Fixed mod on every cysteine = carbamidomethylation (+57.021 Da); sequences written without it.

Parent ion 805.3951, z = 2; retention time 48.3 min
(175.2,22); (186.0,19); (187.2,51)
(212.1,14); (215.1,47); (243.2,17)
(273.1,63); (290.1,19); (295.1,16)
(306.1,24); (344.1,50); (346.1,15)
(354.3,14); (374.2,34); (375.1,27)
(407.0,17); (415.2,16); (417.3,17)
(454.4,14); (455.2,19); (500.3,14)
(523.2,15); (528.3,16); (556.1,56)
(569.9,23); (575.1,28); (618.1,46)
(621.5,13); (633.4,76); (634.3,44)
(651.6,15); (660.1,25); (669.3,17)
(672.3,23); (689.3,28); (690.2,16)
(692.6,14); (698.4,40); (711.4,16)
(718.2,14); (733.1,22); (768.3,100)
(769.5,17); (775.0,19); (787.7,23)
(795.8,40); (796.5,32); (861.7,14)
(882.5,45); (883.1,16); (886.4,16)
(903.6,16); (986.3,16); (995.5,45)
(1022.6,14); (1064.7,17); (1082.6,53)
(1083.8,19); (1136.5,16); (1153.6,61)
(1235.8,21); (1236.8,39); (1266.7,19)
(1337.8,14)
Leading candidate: TIELASLNPDHEDR
Match confidence: 99%
Also possible: nothing close
Modified residues: none
Share of listed intensity explained: 40%
Backbone bonds with an ion: 10 of 13
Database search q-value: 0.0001
Source protein: DNA-binding protein (BK022_08630, A0A1S1P7D0)
Protein positions: 179-192
Species: Methylorubrum extorquens
Marked peaks: 175.2 = y1, 290.1 = y2, 556.1 = y4, 768.3 = y6, 882.5 = y7, 995.5 = y8, 1082.6 = y9, 1153.6 = y10, 1266.7 = y11, 698.4 = y12++, 215.1 = b2, 344.1 = b3, 528.3 = b5, 1136.5 = y10-NH3, 187.2 = a2, 500.3 = a5, 796.5 = precursor-H2O++, 1083.8 = y9 iso1

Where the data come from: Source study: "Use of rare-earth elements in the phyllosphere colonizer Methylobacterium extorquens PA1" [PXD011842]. Source organism: Methylorubrum extorquens PA1. The sample: strain: PA1; material: bacterial cells; setting: in planta (Arabidopsis thaliana phyllosphere). Proteolysis was carried out with trypsin. Instrument = Orbitrap Fusion; fragmentation = HCD. Fragments were measured at unit resolution, so match them within 0.5 m/z.